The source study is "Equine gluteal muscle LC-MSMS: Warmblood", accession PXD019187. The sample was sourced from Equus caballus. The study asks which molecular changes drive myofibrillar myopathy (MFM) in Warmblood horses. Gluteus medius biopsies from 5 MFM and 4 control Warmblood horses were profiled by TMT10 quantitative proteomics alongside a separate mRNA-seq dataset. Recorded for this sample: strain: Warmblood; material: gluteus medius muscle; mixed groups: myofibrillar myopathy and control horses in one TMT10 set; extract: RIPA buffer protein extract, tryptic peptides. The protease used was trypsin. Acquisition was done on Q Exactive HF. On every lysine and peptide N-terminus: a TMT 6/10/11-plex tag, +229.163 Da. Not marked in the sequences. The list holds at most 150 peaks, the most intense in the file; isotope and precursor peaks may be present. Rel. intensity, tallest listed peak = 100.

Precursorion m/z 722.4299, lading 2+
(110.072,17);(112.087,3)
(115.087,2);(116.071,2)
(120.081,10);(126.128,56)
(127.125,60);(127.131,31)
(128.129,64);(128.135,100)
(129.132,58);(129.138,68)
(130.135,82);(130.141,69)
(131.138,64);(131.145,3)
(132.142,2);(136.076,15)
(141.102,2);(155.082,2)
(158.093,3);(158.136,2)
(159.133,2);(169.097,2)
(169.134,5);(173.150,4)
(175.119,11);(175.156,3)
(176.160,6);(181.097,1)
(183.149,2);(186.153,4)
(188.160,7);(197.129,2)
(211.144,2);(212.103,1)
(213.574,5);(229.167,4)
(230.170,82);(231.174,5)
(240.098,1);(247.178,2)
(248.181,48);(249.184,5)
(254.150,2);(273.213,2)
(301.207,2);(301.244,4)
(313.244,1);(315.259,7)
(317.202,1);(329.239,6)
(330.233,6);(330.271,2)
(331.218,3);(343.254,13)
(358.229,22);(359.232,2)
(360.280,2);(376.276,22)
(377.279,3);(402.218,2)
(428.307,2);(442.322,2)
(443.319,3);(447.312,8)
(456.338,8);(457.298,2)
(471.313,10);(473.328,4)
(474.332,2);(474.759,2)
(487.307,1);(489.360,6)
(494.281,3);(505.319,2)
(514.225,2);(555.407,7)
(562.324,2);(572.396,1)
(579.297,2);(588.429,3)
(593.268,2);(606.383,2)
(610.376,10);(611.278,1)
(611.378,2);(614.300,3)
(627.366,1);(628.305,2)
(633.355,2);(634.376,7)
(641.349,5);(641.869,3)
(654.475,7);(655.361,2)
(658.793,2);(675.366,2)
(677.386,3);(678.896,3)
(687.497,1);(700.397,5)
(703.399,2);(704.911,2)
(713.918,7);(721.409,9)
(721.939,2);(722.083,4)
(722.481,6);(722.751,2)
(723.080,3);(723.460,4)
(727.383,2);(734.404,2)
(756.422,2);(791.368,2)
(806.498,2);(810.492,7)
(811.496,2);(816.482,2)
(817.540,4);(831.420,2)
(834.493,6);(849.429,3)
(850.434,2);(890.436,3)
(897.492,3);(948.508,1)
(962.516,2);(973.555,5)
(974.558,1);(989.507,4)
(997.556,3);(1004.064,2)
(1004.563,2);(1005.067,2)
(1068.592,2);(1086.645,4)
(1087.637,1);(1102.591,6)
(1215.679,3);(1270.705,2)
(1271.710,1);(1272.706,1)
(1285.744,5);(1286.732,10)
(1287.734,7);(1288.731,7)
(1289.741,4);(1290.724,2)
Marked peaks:
376.28: y1+
447.31: y2+
610.38: y3+
810.49: y5+
973.56: y6+
1086.65: y7+
358.23: b1+
471.31: b2+
634.38: b3+
834.49: b5+
997.56: b6+
1068.59: b7+
703.40: b4-H2O+
816.48: b5-H2O+
330.23: a1+
443.32: a2+
606.38: a3+
806.50: a5+
713.92: precursor-NH3++
136.08: Imm-Y
230.17: tag ion
126.13: reporter ion
127.13: reporter ion
127.13: reporter ion
128.13: reporter ion
128.14: reporter ion
129.13: reporter ion
129.14: reporter ion
130.14: reporter ion
130.14: reporter ion
131.14: reporter ion
131.15: reporter ion
132.14: reporter ion iso1
231.17: tag ion iso1
359.23: b1+ iso1
377.28: y1+ iso1
611.38: y3+ iso1
811.50: y5+ iso1
974.56: y6+ iso1
1087.64: y7+ iso1
Assignment: QLYSIYAK
Certainty: 99%
Runners-up: nothing close
Mass error: -6.0 ppm | Share of listed intensity explained: 68% | Bonds covered: 6 of 7 | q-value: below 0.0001 | Source protein: ATP-dependent Clp protease proteolytic subunit (CLPP, F6UF15) | Location: 298-305
Probably co-isolated: GDGPVHGVIHFEQQQEGGPVVLK (4+, m/z 722.14): b2+ 402.22, y2+ 489.36, y3+ 588.43, b5+ 655.36, y4+ 687.50, b8+ 948.51